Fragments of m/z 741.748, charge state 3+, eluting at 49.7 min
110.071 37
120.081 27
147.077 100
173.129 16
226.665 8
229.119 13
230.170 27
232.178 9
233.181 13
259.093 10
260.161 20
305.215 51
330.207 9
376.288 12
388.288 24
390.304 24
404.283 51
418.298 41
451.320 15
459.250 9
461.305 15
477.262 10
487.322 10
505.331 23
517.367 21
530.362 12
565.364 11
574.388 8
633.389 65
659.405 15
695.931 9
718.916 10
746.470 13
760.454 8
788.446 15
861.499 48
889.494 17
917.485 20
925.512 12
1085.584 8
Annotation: 147.077: y1 +Q; 260.161: y2 +L; 404.283: b1 +(+304.21)-V; 505.331: b2 +T; 633.389: b3 +Q; 746.470: b4 +L; 861.499: b5 +D; 695.931: b7++ +PK(+304.21); 760.454: b8++ +E; 889.494: b10++ +EE; 487.322: b2-H2O; 376.288: a1; 229.119: internal LD; 259.093: internal EE; 530.362: internal PK(+304.21); 659.405: internal PK(+304.21)E; 788.446: internal PK(+304.21)EE; 917.485: internal PK(+304.21)EEE; 305.215: intact tag
Best candidate: (+304.21)-VTQLDPK(+304.21)EEEVSLQ
Match probability: 0.99
Calculated mass: 2222.2291 Da | Explained intensity: 59% | Bonds covered: 10 of 13 | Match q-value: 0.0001 | From protein: Actin-binding protein WASF2 (WASF2, Q9Y6W5) | Taxon: Homo sapiens

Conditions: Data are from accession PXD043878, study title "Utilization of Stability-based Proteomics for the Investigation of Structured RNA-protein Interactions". Material from Homo sapiens was analysed. Sample conditions: strain: LNCaP; material: nuclear lysate. Proteolysis was carried out with trypsin. Fragmentation by HCD; spectra measured on Orbitrap Exploris 480.